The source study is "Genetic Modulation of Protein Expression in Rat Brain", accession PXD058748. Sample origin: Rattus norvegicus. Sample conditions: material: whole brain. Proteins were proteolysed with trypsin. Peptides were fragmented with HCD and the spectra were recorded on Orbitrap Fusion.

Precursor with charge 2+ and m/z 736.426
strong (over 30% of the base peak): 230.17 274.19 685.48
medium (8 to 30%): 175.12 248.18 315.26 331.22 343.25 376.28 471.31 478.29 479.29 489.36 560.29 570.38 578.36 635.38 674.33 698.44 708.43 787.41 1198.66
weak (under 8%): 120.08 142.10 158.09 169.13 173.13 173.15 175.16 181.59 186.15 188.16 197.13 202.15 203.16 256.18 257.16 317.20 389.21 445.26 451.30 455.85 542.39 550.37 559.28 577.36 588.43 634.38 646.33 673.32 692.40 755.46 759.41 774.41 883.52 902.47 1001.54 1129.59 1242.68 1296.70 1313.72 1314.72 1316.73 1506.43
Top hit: [TMT6plex]-LQVQGQSIDVR
Reliability: 99%
Modifications: a TMT 6/10/11-plex tag on the N-terminus
Monoisotopic mass: 1470.8357 Da
Measured neutral mass: 1470.837 Da
Residues whose order the peaks leave open: S7-I8
Annotated peaks: 158.09: y1-NH3+; 175.12: y1+; 230.17: whole tag; 256.18: y2-H2O+; 257.16: y2-NH3+; 274.19: y2+; 315.26: a1+; 343.25: b1+; 389.21: y3+; 471.31: b2+; 542.39: a3+; 570.38: b3+; 698.44: b4+; 755.46: b5+; 774.41: y7+; 883.52: b6+; 902.47: y8+; 1001.54: y9+; 1129.59: y10+; 1198.66: b9+